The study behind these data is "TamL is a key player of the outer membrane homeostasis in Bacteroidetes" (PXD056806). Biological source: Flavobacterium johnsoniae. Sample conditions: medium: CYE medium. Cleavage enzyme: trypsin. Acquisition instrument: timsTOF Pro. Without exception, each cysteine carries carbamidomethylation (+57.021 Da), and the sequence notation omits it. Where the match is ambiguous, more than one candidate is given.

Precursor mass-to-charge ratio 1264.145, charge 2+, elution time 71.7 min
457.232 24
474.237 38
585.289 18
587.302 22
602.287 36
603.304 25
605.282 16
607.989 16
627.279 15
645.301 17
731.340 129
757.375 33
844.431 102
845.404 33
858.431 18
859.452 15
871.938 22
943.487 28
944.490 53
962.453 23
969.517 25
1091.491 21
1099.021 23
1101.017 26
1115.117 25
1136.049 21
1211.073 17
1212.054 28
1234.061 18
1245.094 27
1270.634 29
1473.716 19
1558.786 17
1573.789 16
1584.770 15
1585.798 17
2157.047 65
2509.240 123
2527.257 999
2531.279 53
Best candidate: NVIVSDEVLDGENSIVIEQANNR (prob. 0.90)
Elemental formula: C105H175N31O41
Monoisotopic mass: 2526.2562 Da
Explained intensity: 63%
Protein's organism: Flavobacterium johnsoniae
Neutral mass: 2526.275 Da
Residues whose order the peaks leave open: N1-I3, V4-E7, V8-L9, D10-E12, N13-I15, E18-Q19, A20-R23
Fragment ions: 2527.257 -> prec; 731.340 -> y6; 844.431 -> y7; 474.237 -> y4; 757.375 -> b7; 1270.634 -> b12; 943.487 -> y8; 1101.017 -> y20++; 969.517 -> b9; 1584.770 -> b15